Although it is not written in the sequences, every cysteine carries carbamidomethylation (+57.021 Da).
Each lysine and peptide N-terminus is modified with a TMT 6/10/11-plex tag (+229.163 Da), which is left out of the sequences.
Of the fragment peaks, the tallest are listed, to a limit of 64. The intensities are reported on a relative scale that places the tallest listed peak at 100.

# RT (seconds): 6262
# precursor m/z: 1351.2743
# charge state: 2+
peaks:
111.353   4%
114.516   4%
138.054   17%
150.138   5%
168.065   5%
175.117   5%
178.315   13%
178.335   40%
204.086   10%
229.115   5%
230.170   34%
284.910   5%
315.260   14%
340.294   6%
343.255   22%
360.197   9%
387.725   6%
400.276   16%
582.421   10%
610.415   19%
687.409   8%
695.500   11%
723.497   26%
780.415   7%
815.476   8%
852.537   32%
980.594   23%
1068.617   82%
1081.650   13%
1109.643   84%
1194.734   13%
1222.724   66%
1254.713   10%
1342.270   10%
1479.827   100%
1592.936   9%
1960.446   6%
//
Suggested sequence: LGPLLEQEIPQSVPGVQTLLGAGR
Chance of being right: 99%
Competing matches: none
Error: -1.4 ppm; Cleavages seen: 14 of 23; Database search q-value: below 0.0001; Protein match: PH-interacting protein (PHIP, Q8WWQ0); Residues: 82-105; Precursor neutral mass: 2700.534 Da; Residues whose order the peaks leave open: P3-L4, P10-Q11, S12-V13, P14-V16, T18-L20, G21-G23
Interpreted peaks: y1 at 175.117; y4 at 360.197; y7 at 687.409; y8 at 815.476; y11 at 1068.617; y13 at 1254.713; y15 at 1479.827; y16 at 1592.936; b1 at 343.255; b2 at 400.276; b4 at 610.415; b5 at 723.497; b6 at 852.537; b7 at 980.594; b8 at 1109.643; b9 at 1222.724; a1 at 315.260; a4 at 582.421; a5 at 695.500; a8 at 1081.650; a9 at 1194.734; precursor-18^2 at 1342.270; intact tag at 230.170

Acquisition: Source organism: Homo sapiens. Conditions of this sample: material: cultured cells. The digest was prepared with trypsin. How were the spectra acquired? On Orbitrap Fusion Lumos, using HCD.